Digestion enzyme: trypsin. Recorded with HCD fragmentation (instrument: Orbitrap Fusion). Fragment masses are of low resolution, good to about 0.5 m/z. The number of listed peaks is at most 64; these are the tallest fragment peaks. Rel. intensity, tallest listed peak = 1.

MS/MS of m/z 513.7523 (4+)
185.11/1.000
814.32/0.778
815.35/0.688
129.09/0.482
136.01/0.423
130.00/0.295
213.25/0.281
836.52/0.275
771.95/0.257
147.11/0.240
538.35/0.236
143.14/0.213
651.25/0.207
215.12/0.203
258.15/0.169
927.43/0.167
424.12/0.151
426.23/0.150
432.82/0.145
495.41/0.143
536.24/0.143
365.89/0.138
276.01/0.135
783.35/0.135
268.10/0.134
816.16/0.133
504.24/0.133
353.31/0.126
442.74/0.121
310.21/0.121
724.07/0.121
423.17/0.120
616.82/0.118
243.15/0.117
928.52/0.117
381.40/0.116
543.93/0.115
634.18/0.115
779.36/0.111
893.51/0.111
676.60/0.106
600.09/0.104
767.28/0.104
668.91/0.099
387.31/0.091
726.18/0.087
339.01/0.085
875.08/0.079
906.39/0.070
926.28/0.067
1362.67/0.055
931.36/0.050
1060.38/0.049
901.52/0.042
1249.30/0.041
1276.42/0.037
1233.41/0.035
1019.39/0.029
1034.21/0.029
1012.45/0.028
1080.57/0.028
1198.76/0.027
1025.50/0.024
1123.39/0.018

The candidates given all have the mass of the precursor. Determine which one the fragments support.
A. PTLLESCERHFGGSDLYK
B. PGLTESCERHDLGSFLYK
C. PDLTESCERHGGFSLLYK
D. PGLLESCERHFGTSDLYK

D: PGLLESCERHFGTSDLYK. The number of matched b and y ions is 8 for A, 6 for B, 9 for C and 15 for D.

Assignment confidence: 0.99
What each peak is:
y_1-H2O: 129.09
Imm-Y: 136.01
y_14 2+: 836.52
y_13 2+: 771.95
y_1: 147.11
y_4: 538.35
b_11 3+: 424.12
y_7: 783.35
b_3: 268.10
a_4: 353.31
y_2: 310.21
y_3: 423.17
b_4: 381.40
y_6: 726.18